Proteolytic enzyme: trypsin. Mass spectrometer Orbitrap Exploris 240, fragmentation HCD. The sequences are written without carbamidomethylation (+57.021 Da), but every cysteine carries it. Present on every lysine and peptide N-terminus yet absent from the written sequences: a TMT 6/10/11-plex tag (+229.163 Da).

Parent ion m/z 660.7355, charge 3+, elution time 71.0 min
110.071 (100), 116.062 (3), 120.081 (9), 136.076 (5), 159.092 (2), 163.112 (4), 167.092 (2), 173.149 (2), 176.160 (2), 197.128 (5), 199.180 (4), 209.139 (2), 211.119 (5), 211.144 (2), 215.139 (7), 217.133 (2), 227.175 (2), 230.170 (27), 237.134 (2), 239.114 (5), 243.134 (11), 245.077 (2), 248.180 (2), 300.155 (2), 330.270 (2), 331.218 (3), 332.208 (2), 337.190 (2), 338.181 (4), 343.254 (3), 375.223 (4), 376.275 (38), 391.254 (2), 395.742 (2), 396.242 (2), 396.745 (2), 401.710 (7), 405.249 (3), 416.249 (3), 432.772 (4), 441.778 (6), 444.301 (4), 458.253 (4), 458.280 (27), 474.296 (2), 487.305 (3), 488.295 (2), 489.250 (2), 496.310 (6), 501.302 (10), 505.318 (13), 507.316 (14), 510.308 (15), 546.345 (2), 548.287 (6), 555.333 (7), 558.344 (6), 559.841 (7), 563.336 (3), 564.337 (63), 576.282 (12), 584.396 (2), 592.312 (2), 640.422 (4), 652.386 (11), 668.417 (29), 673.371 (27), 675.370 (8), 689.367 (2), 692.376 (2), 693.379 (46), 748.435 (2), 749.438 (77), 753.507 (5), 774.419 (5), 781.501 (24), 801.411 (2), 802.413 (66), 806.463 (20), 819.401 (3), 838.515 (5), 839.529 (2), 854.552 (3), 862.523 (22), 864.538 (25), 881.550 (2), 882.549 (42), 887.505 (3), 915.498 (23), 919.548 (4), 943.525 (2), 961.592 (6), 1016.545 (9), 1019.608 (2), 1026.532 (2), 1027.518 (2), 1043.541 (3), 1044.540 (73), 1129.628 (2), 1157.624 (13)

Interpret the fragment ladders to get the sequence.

The 3+ precursor at m/z 660.7355 corresponds to a neutral mass of 1979.185 Da.

y ladder as read from the C-terminus, with water plus a proton (19.018) as the base:
y1 376.275: +357.257 = K(+229.16)
y2 505.318: +129.043 = E
y3 652.386: +147.068 = F
y4 749.438: +97.052 = P
y5 862.523: +113.085 = L/I
y6 961.592: +99.069 = V
Difference between MH+ and the last y ion: 1018.60 = a stretch of undetermined residues

With a proton (1.007) as the starting point, the b ladder from the N-terminus reads:
b1 343.254: +342.247 = L/I with the terminal +229.16
b2 458.280: +115.026 = D
b3 555.333: +97.053 = P
b4 668.417: +113.084 = L/I
b5 781.501: +113.084 = L/I
b6 882.549: +101.048 = T
b7 1019.608: +137.059 = H

matched_peptide = LDPLITHVLPFEK; calculated_mass = 1979.186 Da. Caveat: nothing in these steps tells L from I.

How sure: confident, 99%
Marked peaks:
- 376.28: y1
- 505.32: y2
- 652.39: y3
- 749.44: y4
- 375.22: y4(2+)
- 862.52: y5
- 961.59: y6
- 343.25: b1
- 458.28: b2
- 555.33: b3
- 668.42: b4
- 781.50: b5
- 882.55: b6
- 1019.61: b7
- 510.31: b7(2+)
- 559.84: b8(2+)
- 487.31: y2-H2O
- 488.30: y2-NH3
- 864.54: b6-H2O
- 501.30: b7-H2O(2+)
- 640.42: a4
- 753.51: a5
- 854.55: a6
- 197.13: int. IT-H2O
- 199.18: int. LI-CO
- 209.14: int. HV-CO
- 211.12: int. TH-CO
- 211.14: int. PL
- 215.14: int. IT
- 227.18: int. LI
- 237.13: int. HV
- 239.11: int. TH
- 338.18: int. THV
- 110.07: imm H
- 120.08: imm F
- 230.17: whole tag